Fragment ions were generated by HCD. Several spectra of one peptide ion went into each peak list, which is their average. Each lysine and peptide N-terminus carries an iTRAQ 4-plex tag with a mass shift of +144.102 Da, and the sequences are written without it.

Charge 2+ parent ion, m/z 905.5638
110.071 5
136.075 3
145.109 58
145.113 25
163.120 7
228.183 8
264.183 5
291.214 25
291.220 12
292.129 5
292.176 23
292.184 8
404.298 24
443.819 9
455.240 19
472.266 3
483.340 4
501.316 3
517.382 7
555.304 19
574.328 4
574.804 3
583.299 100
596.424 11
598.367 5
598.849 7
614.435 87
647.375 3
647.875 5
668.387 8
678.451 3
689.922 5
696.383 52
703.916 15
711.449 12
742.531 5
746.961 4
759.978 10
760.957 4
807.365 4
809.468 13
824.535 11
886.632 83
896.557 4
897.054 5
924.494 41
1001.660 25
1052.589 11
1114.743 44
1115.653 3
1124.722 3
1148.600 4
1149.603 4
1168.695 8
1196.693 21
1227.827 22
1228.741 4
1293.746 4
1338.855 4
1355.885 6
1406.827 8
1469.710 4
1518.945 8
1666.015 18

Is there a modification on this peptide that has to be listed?
No, there is none to report.

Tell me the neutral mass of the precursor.
Mass (neutral) 1809.113 Da, computed as (m/z − 1.00728) × 2.

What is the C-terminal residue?
Lysine, written K.

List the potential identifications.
{"FYQIIDKPIIK": 0.99}

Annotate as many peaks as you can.
583.299 b3; 614.435 y4; 886.632 y5; 145.109 whole tag; 696.383 b4; 1114.743 y7; 924.494 b6; 1001.660 y6; 291.214 y1; 404.298 y2; 292.176 b1; 1227.827 y8; 1196.693 b7; 455.240 b2; 555.304 a3; 703.916 b9++; 809.468 b5; 596.424 y4-H2O; 759.978 y10++; 443.819 y5++; 1406.827 b9; 668.387 a4; 1518.945 y10; 1168.695 a7; 598.849 b7++; 517.382 y3; 1355.885 y9; 264.183 a1; 598.367 IDKP internal; 647.875 b8++ isotope; 897.054 precursor-NH3++; 292.129 YQ internal; 1293.746 b8; 1338.855 y9-NH3; 483.340 KPI internal; 896.557 precursor-H2O++; 136.075 imm Y; 501.316 IDK internal; 678.451 y9++; 647.375 b8++

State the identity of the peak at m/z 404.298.
What appears at m/z 404.298 is y2, namely the last 2 residues (IK), charge 1+.

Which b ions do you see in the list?
b1, b2, b3, b4, b5, b6, b7, b8 and b9.